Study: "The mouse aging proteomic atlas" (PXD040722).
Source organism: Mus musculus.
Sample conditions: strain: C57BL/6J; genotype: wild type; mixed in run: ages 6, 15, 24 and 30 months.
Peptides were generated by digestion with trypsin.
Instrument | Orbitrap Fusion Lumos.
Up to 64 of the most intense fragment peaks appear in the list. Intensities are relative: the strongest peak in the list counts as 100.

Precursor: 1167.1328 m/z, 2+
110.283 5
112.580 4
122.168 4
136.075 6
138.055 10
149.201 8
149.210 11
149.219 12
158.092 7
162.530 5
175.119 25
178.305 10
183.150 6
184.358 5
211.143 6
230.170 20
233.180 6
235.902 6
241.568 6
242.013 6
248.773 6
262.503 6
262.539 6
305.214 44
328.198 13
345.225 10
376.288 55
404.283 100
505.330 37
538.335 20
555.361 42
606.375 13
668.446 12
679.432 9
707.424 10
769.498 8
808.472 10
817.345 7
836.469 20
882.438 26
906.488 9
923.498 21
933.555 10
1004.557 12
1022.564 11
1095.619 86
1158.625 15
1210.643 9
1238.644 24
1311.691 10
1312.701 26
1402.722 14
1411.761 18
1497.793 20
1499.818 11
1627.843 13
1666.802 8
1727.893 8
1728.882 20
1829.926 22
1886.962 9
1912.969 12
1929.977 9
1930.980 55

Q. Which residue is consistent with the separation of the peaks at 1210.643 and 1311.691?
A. The residue mass of threonine (T) is 101.048, which matches the gap of 101.048.

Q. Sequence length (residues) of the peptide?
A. Residue count: 18.

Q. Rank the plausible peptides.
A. [TMTpro]-VTTTESVTDYYTLPIGIR
Reliability: 99%
Close rivals: none found

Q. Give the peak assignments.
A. 175.119 y1 +R, 345.225 y3 +GI, 555.361 y5 +PI, 668.446 y6 +L, 769.498 y7 +T, 1095.619 y9 +YY, 1210.643 y10 +D, 1311.691 y11 +T, 1497.793 y13 +SV, 1727.893 y15 +TE, 1929.977 y17 +TT, 404.283 b1 +[TMTpro]-V, 505.330 b2 +T, 606.375 b3 +T, 707.424 b4 +T, 836.469 b5 +E, 923.498 b6 +S, 1022.564 b7 +V, 1238.644 b9 +TD, 158.092 y1-NH3, 328.198 y3-NH3, 538.335 y5-NH3, 1912.969 y17-NH3, 1004.557 b7-H2O, 376.288 a1, 679.432 a4, 808.472 a5, 1158.625 precursor-NH3^2, 183.150 int(LP-CO), 211.143 int(LP), 136.075 immonium Y, 305.214 intact tag

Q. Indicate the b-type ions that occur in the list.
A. b1, b2, b3, b4, b5, b6, b7 and b9.

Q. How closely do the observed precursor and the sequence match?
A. theoretical_mz=1167.1316; error=+1.0 ppm.

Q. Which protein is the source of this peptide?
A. Beta-glucuronidase (Gusb, P12265), residues 306 to 323.

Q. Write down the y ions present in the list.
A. y1, y3, y5, y6, y7, y9, y10, y11, y13, y15 and y17.